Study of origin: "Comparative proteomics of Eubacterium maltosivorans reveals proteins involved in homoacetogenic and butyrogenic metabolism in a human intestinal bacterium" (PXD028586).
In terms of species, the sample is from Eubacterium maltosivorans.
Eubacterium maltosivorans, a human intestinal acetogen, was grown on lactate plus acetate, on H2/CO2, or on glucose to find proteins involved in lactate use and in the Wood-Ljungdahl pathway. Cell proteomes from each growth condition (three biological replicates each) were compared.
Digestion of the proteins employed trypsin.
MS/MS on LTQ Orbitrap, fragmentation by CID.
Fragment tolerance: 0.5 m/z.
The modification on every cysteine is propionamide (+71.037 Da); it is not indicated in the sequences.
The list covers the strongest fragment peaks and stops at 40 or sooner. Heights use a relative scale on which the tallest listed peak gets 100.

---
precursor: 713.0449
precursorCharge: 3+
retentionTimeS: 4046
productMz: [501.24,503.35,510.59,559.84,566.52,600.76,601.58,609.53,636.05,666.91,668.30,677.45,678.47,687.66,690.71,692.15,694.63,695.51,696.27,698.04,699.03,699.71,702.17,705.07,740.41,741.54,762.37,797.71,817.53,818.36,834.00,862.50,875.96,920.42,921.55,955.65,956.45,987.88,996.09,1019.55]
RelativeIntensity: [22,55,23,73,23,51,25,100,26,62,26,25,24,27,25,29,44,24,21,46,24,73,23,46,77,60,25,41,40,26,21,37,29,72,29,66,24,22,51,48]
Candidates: {"KAIGAGAGNPPALVDETADIEK": "90%"}
Modified residues: none
Chemical formula: C92H153N25O33
Precursor error: +3.1 ppm
Bonds covered: 7 of 21
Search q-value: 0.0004
Source protein: Aldehyde dehydrogenase EutE (CPZ25_010665, A0A4P9CFU1)
Protein's organism: Eubacterium maltosivorans
Observed mass: 2136.113 Da
Order not shown by the fragments: K1-N9, P10-A12, E16-A18, D19-E21
Assigned peaks: y8 = 920.42, y9 = 1019.55, y13(2+) = 699.71, b9 = 740.41, b12(2+) = 503.35, b13(2+) = 559.84, b14(2+) = 609.53, b15(2+) = 666.91, b18(2+) = 817.53, b21(2+) = 996.09, y8 13C = 921.55